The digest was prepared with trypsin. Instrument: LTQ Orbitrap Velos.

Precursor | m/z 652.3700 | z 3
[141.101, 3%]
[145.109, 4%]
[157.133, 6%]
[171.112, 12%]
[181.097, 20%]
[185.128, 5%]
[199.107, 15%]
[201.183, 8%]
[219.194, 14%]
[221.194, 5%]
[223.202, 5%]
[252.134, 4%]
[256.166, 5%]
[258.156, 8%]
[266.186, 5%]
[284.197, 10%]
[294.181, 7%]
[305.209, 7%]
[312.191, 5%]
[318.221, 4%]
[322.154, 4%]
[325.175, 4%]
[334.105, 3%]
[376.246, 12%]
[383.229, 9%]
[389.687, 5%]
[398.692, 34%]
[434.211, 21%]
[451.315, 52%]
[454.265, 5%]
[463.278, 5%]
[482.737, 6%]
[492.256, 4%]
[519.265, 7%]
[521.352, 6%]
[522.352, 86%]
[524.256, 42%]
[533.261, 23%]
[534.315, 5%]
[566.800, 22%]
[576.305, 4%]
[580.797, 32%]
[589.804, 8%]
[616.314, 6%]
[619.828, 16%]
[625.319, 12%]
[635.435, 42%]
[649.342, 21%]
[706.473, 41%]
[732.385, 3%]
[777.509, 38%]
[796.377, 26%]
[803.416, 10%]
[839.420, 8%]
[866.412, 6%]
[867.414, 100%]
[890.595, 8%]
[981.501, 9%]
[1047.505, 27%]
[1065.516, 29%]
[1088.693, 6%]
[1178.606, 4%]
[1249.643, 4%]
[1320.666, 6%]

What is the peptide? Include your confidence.
1. (itraq8)-ASADM(ox)APTIAALAK(itraq8) (confidence 0.99)

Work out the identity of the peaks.
867.41: b6, 522.35: y2, 451.32: y1, 635.44: y3, 706.47: y4, 777.51: y5, 1065.52: b8, 1047.51: b8-H2O, 796.38: b5, 649.34: b4, 181.10: internal PT-H2O, 199.11: internal PT, 171.11: internal PT-CO, 376.25: b1, 803.42: b6-CH4SO, 383.23: internal APTI, 839.42: a6, 890.60: y6, 305.21: intact tag, 294.18: internal PTI-H2O, 1088.69: y8, 157.13: internal IA-CO, 1320.67: b11, 312.19: internal PTI, 463.28: b2, 185.13: internal IA, 534.32: b3, 256.17: internal IAA, 454.27: internal PTIAA, 318.22: y3²⁺, 1178.61: b9, 1249.64: b10, 334.11: internal ADM(ox)